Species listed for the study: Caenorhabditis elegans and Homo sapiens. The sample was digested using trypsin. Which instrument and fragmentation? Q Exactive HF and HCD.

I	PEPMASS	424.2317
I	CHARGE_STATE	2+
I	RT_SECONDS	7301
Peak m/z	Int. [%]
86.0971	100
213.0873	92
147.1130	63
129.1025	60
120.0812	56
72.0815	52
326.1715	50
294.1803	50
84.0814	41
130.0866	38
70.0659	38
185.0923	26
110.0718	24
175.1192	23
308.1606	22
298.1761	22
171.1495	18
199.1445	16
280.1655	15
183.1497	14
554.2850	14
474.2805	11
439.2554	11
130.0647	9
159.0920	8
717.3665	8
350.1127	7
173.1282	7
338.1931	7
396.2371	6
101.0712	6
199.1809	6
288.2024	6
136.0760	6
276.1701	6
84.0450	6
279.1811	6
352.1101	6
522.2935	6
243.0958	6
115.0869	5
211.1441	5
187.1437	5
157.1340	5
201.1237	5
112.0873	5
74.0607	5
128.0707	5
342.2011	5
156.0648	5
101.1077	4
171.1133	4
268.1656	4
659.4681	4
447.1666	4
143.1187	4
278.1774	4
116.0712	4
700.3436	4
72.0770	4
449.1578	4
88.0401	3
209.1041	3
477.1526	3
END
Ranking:
#1 DPLLDFK, 0.95
Molecular formula: C40H62N8O12
Monoisotopic mass: 846.4487 Da
Precursor mass error: +0.2 ppm
Cleavages seen: 5 of 6
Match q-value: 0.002
Organism: Homo sapiens
Precursor neutral mass: 846.449 Da
Fragment matches:
70.0659 imm. P
84.0814 imm. K-NH3
86.0971 imm. L/I
88.0401 a1
101.1077 imm. K
120.0812 imm. F
129.1025 y1-H2O
130.0866 y1-NH3
147.1130 y1
183.1497 PL-CO internal
185.0923 a2
211.1441 PL internal
213.0873 b2
276.1701 y2-H2O
294.1803 y2
298.1761 a3
308.1606 b3-H2O
326.1715 b3
342.2011 LLD internal
439.2554 b4
522.2935 y4
554.2850 b5